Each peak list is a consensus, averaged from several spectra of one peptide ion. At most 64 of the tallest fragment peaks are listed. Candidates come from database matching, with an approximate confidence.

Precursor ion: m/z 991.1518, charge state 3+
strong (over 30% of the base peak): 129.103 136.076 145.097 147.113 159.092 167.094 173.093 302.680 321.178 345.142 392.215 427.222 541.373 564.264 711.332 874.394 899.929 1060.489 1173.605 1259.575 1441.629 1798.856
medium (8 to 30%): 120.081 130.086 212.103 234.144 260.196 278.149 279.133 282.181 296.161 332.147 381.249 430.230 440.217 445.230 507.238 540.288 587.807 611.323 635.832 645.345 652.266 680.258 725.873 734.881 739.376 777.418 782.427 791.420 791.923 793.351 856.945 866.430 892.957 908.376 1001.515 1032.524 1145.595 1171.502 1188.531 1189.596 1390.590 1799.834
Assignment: ATGDIATVHH[Carbamidomethyl]LPPTLMAQWYFGDASSK
Certainty: 80%
Also possible: ATGDIATVH[Carbamidomethyl]HLPPTLMAQWYFGDASSK, probability 20%
The fragments leave the site open.
Organism: Escherichia coli
Peak labels for the first candidate:
b11 1173.605
y8 874.394
y7 711.332
b4 345.142
y6 564.264
y4 392.215
y1-18 129.103
y11 1259.575
y3 321.178
y16^2 899.929
b2 173.093
imm W 159.092
imm Y 136.076
y1 147.113
a2 145.097
y16 1798.856
y16 M+1 1799.834
int PPTLM 540.288
b15-18^2 782.427
y2 234.144
b14-18^2 725.873
int HH[Carbamidomethyl]L 445.230
int PPT-18 278.149
y10-17 1171.502
b9 866.430
imm F 120.081
int PPT 296.161
y10 1188.531
y1-17 130.086
int HH[Carbamidomethyl] 332.147
b15^2 M+1 791.923
b12^2 635.832
int PPTLMA 611.323
b15^2 791.420
y5 507.238
b3-18 212.103
a11 1145.595
b5-18 440.217
b16^2 856.945
b14^2 734.881

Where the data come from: The sample analysed here came from Escherichia coli. MS2 fragmentation method: HCD.